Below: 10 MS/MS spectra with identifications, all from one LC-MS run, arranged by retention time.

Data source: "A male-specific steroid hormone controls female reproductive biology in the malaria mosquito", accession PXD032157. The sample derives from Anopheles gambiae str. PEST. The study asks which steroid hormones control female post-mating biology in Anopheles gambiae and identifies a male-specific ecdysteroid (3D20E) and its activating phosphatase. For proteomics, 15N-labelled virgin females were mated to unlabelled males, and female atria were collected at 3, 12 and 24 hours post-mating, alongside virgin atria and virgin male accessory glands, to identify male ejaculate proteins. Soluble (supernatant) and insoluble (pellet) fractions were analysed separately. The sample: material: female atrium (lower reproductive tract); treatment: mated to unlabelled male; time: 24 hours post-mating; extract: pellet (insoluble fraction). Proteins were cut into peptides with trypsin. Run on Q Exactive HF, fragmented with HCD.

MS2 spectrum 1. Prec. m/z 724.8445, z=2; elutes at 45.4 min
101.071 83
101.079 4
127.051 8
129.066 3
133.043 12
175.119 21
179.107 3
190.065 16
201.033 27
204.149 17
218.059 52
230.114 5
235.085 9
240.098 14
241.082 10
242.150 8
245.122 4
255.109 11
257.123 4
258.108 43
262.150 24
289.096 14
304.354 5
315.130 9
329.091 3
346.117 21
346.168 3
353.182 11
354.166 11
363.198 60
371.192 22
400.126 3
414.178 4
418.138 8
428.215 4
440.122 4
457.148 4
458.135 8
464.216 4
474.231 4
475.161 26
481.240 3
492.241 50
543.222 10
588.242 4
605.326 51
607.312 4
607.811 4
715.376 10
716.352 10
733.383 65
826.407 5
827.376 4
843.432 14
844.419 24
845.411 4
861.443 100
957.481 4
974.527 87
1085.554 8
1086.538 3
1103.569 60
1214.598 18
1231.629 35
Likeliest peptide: GC(+57.02)QELQQLETSR - high, 99%
Error: +1.3 ppm
Fragment assignments: 175.119: y1, 262.150: y2, 363.198: y3, 492.241: y4, 605.326: y5, 733.383: y6, 861.443: y7, 974.527: y8, 1103.569: y9, 1231.629: y10, 218.059: b2, 346.117: b3, 475.161: b4, 588.242: b5, 245.122: y2-NH3, 346.168: y3-NH3, 474.231: y4-H2O, 715.376: y6-H2O, 716.352: y6-NH3, 843.432: y7-H2O, 844.419: y7-NH3, 1085.554: y9-H2O, 1086.538: y9-NH3, 1214.598: y10-NH3, 607.312: y10-H2O(2+), 329.091: b3-NH3, 457.148: b4-H2O, 458.135: b4-NH3, 190.065: a2, 230.114: int. QE-CO, 240.098: int. QE-H2O, 242.150: int. LQ, 257.123: int. QQ, 258.108: int. QE, 289.096: int. C(+57.02)Q, 353.182: int. QEL-H2O, 371.192: int. QEL, 400.126: int. C(+57.02)QE-H2O, 418.138: int. C(+57.02)QE, 101.071: immonium Q, 133.043: immonium C(cam), 607.811: y10-H2O(2+)+i

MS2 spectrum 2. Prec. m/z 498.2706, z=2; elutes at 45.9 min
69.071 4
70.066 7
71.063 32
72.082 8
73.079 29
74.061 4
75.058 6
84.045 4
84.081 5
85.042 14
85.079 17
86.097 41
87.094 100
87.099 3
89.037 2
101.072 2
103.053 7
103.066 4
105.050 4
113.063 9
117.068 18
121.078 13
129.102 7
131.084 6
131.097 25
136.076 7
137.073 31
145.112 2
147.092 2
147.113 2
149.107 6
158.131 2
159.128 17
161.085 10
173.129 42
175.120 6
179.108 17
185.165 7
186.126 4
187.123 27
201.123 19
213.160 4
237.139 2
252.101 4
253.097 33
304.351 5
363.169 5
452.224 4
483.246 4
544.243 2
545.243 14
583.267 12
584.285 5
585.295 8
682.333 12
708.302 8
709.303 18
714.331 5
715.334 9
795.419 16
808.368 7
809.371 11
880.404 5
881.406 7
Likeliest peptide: TVLVMYNR - high, 98%
Error: -0.3 ppm
Fragment assignments: 175.120: y1, 452.224: y3, 583.267: y4, 682.333: y5, 795.419: y6, 201.123: b2, 74.061: a1, 173.129: a2, 72.082: immonium V, 86.097: immonium L/I, 136.076: immonium Y, 87.099: immonium L/I+i

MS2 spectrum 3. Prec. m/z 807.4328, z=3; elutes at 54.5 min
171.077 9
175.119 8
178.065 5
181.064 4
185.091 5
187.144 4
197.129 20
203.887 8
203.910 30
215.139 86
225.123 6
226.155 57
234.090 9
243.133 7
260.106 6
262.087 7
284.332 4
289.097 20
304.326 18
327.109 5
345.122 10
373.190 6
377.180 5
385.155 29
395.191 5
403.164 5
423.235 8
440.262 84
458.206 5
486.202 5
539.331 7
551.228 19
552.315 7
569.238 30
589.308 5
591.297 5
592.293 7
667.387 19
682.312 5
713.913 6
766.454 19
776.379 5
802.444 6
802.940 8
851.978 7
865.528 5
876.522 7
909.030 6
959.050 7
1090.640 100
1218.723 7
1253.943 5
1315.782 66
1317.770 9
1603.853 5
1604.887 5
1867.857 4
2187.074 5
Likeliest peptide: EIC(+57.02)TTLVC(+57.02)QPKPQVVQVPPAR - high, 99%
Error: +2.1 ppm
Fragment assignments: 175.119: y1, 440.262: y4, 539.331: y5, 667.387: y6, 766.454: y7, 865.528: y8, 1090.640: y10, 1218.723: y11, 1315.782: y12, 1603.853: y14, 802.444: y14(2+), 851.978: y15(2+), 959.050: y17(2+), 243.133: b2, 403.164: b3, 423.235: y4-NH3, 713.913: y13-NH3(2+), 225.123: b2-H2O, 385.155: b3-H2O, 486.202: b4-H2O, 215.139: a2, 197.129: int. VP, 226.155: int. PK, 234.090: int. C(+57.02)T-CO, 260.106: int. VC(+57.02), 262.087: int. C(+57.02)T, 289.097: int. C(+57.02)Q, 373.190: int. LVC(+57.02), 552.315: int. PQVVQ, 802.940: y14(2+)+i

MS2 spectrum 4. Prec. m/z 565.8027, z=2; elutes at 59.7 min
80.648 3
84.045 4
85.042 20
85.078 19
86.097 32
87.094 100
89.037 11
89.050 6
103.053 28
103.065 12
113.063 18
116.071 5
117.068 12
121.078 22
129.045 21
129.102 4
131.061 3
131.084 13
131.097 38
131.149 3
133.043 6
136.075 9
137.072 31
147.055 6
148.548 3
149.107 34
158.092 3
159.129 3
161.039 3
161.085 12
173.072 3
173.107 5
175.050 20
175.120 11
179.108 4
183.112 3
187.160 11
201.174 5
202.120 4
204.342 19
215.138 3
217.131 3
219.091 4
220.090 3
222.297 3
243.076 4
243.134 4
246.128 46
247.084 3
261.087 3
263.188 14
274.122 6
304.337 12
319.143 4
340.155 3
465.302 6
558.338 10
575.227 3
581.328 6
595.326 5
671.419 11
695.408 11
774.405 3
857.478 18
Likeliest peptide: C(+57.02)IADLGALAAR - fairly high, 90%
Error: -0.5 ppm
Fragment assignments: 175.120: y1, 558.338: y6, 671.419: y7, 857.478: y9, 274.122: b2, 158.092: y1-NH3, 133.043: a1, 246.128: a2, 86.097: immonium L/I

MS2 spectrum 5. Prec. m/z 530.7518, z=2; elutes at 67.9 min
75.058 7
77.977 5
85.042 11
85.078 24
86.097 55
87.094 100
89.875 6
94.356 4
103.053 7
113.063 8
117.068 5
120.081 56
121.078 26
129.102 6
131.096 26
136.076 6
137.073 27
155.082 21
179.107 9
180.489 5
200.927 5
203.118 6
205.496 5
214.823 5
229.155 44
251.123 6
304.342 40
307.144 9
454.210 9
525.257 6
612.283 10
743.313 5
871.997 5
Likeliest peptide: LGFMSAFC(+57.02)K - high, 99%
Error: +0.8 ppm
Fragment assignments: 307.144: y2, 454.210: y3, 525.257: y4, 612.283: y5, 743.313: y6, 129.102: y1-H2O, 86.097: immonium L/I, 120.081: immonium F

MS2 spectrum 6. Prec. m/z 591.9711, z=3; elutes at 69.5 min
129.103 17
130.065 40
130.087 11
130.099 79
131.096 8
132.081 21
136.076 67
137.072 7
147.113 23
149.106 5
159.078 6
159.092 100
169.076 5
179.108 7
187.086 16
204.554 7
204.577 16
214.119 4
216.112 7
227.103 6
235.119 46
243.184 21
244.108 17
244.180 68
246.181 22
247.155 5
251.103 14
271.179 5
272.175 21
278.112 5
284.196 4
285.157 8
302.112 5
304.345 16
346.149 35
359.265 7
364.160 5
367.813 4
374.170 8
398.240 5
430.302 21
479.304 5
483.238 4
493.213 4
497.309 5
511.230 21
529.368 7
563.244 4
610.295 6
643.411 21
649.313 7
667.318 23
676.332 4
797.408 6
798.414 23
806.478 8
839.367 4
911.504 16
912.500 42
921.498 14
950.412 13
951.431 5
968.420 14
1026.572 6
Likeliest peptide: HPEFVGWDYNVALVK - high, 99%
Error: +1.6 ppm
Fragment assignments: 147.113: y1, 246.181: y2, 359.265: y3, 430.302: y4, 529.368: y5, 643.411: y6, 806.478: y7, 921.498: y8, 235.119: b2, 364.160: b3, 511.230: b4, 610.295: b5, 667.318: b6, 968.420: b8, 129.103: y1-H2O, 130.087: y1-NH3, 346.149: b3-H2O, 493.213: b4-H2O, 649.313: b6-H2O, 950.412: b8-H2O, 214.119: int. NV, 216.112: int. GW-CO, 227.103: int. PE, 244.108: int. GW, 278.112: int. YN, 284.196: int. VAL, 285.157: int. NVA, 302.112: int. WD, 374.170: int. PEF, 398.240: int. NVAL, 136.076: immonium Y, 159.092: immonium W

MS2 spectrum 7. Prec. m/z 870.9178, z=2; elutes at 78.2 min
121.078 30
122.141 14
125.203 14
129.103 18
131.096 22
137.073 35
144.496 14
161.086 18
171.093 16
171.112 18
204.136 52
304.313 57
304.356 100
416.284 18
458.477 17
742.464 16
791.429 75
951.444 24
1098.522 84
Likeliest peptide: DGLGNSVFC(+57.02)PDYLVGK - fairly high, 90%
Error: +1.2 ppm
Fragment assignments: 204.136: y2, 416.284: y4, 791.429: y7, 951.444: y8, 1098.522: y9, 129.103: y1-H2O

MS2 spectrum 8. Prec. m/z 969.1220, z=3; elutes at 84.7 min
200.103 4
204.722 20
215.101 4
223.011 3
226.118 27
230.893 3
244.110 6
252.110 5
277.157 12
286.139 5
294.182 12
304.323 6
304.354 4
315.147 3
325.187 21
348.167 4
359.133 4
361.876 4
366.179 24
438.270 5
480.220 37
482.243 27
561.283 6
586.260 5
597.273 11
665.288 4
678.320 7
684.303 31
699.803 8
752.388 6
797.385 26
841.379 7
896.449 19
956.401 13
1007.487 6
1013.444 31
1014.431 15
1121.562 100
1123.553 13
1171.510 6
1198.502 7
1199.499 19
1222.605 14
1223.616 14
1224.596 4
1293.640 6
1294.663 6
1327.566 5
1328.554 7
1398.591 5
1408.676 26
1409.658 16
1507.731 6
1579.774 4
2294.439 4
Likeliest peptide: DLHNPTYDGWQAVDATPQVLSDGMFK - high, 99%
Error: +1.8 ppm
Fragment assignments: 294.182: y2, 482.243: y4, 597.273: y5, 684.303: y6, 797.385: y7, 896.449: y8, 1121.562: y10, 561.283: y10(2+), 1222.605: y11, 1293.640: y12, 1408.676: y13, 1507.731: y14, 366.179: b3, 480.220: b4, 678.320: b6, 841.379: b7, 956.401: b8, 1013.444: b9, 1199.499: b10, 1327.566: b11, 1398.591: b12, 699.803: b12(2+), 277.157: y2-NH3, 1007.487: y9-NH3, 348.167: b3-H2O, 1171.510: a10, 200.103: int. QA, 215.101: int. VD, 226.118: int. PQ, 244.110: int. GW, 252.110: int. HN, 286.139: int. AVD, 315.147: int. WQ, 325.187: int. PQV, 359.133: int. DGW, 438.270: int. PQVL, 1223.616: y11+i

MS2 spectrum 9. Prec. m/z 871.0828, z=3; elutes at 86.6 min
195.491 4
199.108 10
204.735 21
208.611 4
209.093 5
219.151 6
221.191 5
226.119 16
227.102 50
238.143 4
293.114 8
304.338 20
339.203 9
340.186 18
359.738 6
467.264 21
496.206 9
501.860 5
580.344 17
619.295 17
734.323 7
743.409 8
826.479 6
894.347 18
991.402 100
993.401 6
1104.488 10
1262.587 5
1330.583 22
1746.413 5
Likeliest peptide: FVPQLQLYYEPELPC(+57.02)DSNGWR - fairly high, 90%
Error: +2.0 ppm
Fragment assignments: 619.295: y5, 734.323: y6, 894.347: y7, 991.402: y8, 496.206: y8(2+), 1104.488: y9, 1330.583: y11, 826.479: b7, 219.151: a2, 199.108: int. EP-CO, 209.093: int. EP-H2O, 226.119: int. PQ, 227.102: int. EP, 293.114: int. YE, 339.203: int. PQL, 340.186: int. PEL, 467.264: int. PQLQ, 580.344: int. PQLQL, 743.409: int. PQLQLY

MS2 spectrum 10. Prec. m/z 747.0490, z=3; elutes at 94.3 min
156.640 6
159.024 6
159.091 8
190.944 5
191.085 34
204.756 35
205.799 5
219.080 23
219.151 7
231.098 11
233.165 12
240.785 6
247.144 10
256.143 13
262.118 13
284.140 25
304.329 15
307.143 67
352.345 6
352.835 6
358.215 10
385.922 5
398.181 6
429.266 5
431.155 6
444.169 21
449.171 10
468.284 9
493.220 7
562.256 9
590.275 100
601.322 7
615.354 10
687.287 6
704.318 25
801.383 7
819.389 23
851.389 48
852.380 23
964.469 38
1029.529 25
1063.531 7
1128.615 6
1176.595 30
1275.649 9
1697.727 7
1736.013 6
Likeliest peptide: SMTEIKEPLFVLFNPWC(+57.02)K - high, 99%
Error: +1.5 ppm
Fragment assignments: 307.143: y2, 493.220: y3, 590.275: y4, 704.318: y5, 851.389: y6, 964.469: y7, 1063.531: y8, 219.080: b2, 449.171: b4, 562.256: b5, 819.389: b7, 1029.529: b9, 1176.595: b10, 1275.649: b11, 687.287: y5-NH3, 431.155: b4-H2O, 801.383: b7-H2O, 191.085: a2, 219.151: int. FV-CO, 231.098: int. TE, 247.144: int. FV, 256.143: int. PW-CO, 262.118: int. FN, 284.140: int. PW, 358.215: int. PLF, 398.181: int. NPW, 444.169: int. PWC(+57.02), 468.284: int. IKEP, 159.091: immonium W